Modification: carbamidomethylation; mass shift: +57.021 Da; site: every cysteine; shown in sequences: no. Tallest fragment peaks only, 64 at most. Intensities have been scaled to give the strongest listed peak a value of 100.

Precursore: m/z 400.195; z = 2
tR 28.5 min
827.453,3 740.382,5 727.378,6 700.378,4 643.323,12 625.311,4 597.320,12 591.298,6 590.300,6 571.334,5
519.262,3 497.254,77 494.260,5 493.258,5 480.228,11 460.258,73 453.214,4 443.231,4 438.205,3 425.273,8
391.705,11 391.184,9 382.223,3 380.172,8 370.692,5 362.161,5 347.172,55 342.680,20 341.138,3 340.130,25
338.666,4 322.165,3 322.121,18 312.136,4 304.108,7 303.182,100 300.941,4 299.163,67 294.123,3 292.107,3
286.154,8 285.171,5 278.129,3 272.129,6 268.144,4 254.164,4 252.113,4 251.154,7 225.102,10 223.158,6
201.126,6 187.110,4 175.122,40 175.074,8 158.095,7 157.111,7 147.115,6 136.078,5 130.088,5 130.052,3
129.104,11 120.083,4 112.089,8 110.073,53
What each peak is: y1 +R 175.122; y3 +GD 347.172; y4 +L 460.258; y5 +H 597.320; y5^2 299.163; y6^2 +S 342.680; b3 +DSH 340.130; b4 +L 453.214; y1-18 157.111; y1-17 158.095; y4-17 443.231; b3-18 322.121; a2 175.074; a3 312.136; int HL-28 223.158; int SH 225.102; int HL 251.154; Imm-H 110.073; Imm-R-17 112.089
Likeliest peptide: DSHLGDR (confidence 99%)
Mods: none
Bond coverage: 5 of 6
Observed mass: 798.375 Da

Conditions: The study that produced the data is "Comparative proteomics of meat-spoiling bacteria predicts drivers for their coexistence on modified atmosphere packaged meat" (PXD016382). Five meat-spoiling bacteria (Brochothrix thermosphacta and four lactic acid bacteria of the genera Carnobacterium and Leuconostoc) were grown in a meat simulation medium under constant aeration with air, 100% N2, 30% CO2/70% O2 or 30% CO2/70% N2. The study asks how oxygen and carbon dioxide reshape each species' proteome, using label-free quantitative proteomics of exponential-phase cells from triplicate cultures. Sample conditions: material: bacterial cells; medium: meat simulation medium; time: exponential growth phase. The proteins were cleaved with trypsin. For these measurements the instrument was Q Exactive HF-X and fragmentation was done by HCD.